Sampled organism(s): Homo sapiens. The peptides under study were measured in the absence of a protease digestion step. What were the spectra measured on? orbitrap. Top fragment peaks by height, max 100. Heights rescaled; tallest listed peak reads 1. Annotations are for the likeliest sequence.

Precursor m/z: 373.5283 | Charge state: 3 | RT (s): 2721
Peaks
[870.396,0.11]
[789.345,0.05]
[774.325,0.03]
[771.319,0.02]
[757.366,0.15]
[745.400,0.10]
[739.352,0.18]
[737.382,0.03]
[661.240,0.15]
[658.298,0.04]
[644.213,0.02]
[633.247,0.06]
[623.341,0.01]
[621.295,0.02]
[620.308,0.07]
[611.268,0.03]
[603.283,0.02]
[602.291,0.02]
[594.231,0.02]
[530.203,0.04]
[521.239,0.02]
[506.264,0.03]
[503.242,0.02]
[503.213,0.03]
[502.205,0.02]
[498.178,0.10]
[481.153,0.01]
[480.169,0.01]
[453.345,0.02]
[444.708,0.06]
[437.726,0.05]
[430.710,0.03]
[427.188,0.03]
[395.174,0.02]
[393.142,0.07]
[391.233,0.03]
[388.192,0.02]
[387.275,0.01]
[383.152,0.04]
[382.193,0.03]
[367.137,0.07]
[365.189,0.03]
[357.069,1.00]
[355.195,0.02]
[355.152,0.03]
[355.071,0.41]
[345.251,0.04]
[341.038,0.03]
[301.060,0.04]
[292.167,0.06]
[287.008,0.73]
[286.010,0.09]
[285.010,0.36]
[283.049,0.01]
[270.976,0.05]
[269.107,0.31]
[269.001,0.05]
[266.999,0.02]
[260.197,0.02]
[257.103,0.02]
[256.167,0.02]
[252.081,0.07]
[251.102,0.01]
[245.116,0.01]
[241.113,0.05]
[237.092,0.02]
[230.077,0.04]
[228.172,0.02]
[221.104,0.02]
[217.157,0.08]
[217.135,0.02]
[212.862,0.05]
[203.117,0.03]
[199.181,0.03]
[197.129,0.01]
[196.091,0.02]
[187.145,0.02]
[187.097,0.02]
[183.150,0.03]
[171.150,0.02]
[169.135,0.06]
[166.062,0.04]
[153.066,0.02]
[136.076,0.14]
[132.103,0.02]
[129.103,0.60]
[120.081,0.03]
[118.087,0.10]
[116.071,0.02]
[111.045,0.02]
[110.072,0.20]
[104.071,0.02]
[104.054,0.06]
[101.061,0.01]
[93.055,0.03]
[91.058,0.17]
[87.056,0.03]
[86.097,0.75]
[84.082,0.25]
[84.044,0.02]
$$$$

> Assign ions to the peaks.
Imm-K-17 at 84.082 | Imm-L/I at 86.097 | Imm-N at 87.056 | Imm-M at 104.054 | Imm-H at 110.072 | y1 at 118.087 | Imm-Y at 136.076 | a2 at 217.135 | y2 at 217.157 | y3 at 345.251 | b3 at 382.193 | y7^2 at 437.726 | y8^2 at 503.242 | b5-17 at 594.231 | b5 at 611.268 | y5 at 623.341 | y6 at 737.382 | b6 at 774.325

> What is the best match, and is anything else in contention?
1) LMHNDYKVV | 99%

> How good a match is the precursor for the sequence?
The expected m/z is 373.5269, making the error +3.6 ppm.

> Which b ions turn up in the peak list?
b3, b5 and b6.

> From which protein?
Importin subunit alpha-5 (KPNA1, P52294), residues 305 to 313; it is shared, with other genes numbering 1.

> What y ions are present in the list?
y1, y2, y3, y5, y6, y7 and y8.